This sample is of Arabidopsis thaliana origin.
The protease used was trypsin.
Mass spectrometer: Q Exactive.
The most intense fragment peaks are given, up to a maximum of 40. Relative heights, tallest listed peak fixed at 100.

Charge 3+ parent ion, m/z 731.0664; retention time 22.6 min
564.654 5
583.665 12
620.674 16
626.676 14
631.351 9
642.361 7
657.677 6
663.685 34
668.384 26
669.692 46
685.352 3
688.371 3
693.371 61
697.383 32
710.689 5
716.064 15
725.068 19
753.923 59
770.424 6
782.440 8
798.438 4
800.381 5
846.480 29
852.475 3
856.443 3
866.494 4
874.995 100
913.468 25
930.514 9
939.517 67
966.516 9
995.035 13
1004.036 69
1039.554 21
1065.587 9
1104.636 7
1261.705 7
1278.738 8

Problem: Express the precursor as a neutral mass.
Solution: It comes to 2190.177 Da, via (m/z − 1.00728) × 3.

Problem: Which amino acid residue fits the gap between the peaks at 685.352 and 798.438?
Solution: Observed 113.086, residue mass 113.084, matched to leucine or isoleucine (L/I).

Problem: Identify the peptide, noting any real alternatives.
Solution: {"LAEEGK(+57.02)LDPVVGRQPQIER": "good, 90%"}

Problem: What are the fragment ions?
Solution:
626.676 y16 3+
631.351 y11-NH3 2+
642.361 y5
669.692 y17 3+
685.352 b6
688.371 y12-H2O 2+
693.371 y18 3+
697.383 y12 2+
725.068 prec-H2O 3+
753.923 y13 2+
770.424 y6
798.438 b7
846.480 y14 2+
866.494 y15-NH3 2+
874.995 y15 2+
913.468 b8
930.514 y16-H2O 2+
939.517 y16 2+
966.516 y8-NH3
995.035 y17-H2O 2+
1004.036 y17 2+
1039.554 y18 2+
1065.587 y9-NH3
1261.705 y11-NH3
1278.738 y11